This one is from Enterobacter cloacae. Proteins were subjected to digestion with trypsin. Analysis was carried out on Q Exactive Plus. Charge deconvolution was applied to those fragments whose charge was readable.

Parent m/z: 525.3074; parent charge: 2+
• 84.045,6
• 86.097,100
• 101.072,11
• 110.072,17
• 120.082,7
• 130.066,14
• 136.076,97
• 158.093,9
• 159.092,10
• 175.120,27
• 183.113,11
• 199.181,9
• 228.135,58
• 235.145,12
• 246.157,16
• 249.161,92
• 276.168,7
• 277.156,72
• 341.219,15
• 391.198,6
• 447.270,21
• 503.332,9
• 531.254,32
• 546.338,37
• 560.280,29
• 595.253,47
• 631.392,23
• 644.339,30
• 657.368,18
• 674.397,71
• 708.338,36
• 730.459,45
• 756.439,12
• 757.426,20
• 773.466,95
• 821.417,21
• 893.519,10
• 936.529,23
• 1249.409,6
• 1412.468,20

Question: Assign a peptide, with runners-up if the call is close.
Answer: {"IYVQVK[Carbamyl]TR": "90%"}

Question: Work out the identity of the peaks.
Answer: [(84.045, "Imm-Q-17"), (86.097, "Imm-L/I"), (101.072, "Imm-Q"), (136.076, "Imm-Y"), (158.093, "y1-17"), (175.120, "y1"), (228.135, "int VQ"), (249.161, "a2"), (276.168, "y2"), (277.156, "b2"), (391.198, "int YVQ"), (447.270, "y3"), (546.338, "y4"), (657.368, "y5-17"), (674.397, "y5"), (756.439, "b6-18"), (757.426, "b6-17"), (773.466, "y6"), (936.529, "y7")]

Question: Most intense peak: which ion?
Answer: The peak at m/z 86.097 is assigned to Imm-L/I, which represents the immonium ion of leucine or isoleucine.